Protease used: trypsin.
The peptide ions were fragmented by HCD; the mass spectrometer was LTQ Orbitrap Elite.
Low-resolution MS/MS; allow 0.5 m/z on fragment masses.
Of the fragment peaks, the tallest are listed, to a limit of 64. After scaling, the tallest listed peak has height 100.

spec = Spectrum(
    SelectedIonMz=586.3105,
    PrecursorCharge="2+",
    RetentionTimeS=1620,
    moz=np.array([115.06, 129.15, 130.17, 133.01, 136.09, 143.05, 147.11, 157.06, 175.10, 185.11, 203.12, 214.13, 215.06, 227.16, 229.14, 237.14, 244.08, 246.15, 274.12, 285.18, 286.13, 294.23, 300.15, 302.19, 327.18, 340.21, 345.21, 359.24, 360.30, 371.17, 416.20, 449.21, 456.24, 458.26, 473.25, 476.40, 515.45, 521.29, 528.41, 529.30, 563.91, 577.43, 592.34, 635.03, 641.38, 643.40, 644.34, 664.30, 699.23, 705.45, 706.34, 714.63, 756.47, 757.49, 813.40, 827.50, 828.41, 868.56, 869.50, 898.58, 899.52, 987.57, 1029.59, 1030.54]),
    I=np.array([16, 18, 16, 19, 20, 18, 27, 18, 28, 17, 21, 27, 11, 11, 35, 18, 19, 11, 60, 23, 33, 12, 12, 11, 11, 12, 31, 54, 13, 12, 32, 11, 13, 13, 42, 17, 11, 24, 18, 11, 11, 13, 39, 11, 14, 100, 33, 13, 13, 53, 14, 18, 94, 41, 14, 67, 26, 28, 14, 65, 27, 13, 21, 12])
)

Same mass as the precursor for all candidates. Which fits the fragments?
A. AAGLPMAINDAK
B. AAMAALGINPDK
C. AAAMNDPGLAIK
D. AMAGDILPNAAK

AAMAALGINPDK, choice B. Matched b and y ions by option: 4 for A, 16 for B, 8 for C and 4 for D.

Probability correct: 0.99
Fragment matches:
m/z 147.11: y1 +K
m/z 359.24: y3 +PD
m/z 473.25: y4 +N
m/z 643.40: y6 +GI
m/z 756.47: y7 +L
m/z 827.50: y8 +A
m/z 898.58: y9 +A
m/z 1029.59: y10 +M
m/z 515.45: y10^2
m/z 143.05: b2 +AA
m/z 274.12: b3 +M
m/z 345.21: b4 +A
m/z 416.20: b5 +A
m/z 813.40: b9
m/z 129.15: y1-H2O
m/z 456.24: y4-NH3
m/z 327.18: b4-H2O
m/z 115.06: a2
m/z 246.15: a3
m/z 577.43: prec-H2O^2
m/z 360.30: y3 isotope
m/z 644.34: y6 isotope
m/z 757.49: y7 isotope
m/z 828.41: y8 isotope
m/z 899.52: y9 isotope
m/z 1030.54: y10 isotope